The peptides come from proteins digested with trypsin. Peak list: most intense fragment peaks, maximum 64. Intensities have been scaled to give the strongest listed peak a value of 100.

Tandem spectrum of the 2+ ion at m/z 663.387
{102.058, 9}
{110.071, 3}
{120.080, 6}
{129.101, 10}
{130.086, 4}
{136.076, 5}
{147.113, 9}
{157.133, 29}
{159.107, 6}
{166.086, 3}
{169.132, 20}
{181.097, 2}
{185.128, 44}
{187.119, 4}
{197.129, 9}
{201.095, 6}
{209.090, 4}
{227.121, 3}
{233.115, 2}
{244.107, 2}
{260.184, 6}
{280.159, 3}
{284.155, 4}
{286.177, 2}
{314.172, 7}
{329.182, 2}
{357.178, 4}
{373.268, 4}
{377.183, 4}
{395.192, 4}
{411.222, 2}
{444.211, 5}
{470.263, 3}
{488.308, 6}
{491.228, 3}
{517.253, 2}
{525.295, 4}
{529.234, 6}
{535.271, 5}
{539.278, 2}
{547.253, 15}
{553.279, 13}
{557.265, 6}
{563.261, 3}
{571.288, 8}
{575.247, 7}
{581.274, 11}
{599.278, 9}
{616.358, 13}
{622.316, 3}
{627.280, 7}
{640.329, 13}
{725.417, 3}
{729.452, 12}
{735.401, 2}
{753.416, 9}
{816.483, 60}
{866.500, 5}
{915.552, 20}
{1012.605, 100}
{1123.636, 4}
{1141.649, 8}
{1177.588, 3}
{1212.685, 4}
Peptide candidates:
1. LAEPVSLQDIIK: high
Monoisotopic mass: 1324.7602 Da
Backbone bonds with an ion: 8 of 11
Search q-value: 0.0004
Order not fixed by the main ion series: L7-Q8, D9-I11
Fragment assignments: 147.11 [y1], 488.31 [y4], 729.45 [y6], 816.48 [y7], 915.55 [y8], 1012.61 [y9], 1141.65 [y10], 1212.69 [y11], 185.13 [b2], 314.17 [b3], 411.22 [b4], 129.10 [y1-H2O], 130.09 [y1-NH3], 1123.64 [y10-H2O], 157.13 [a2], 286.18 [a3], 169.13 [int(PV-CO)], 197.13 [int(PV)], 329.18 [int(SLQ)], 357.18 [int(LQD)], 444.21 [int(SLQD)], 470.26 [int(LQDI)], 640.33 [int(PVSLQD)]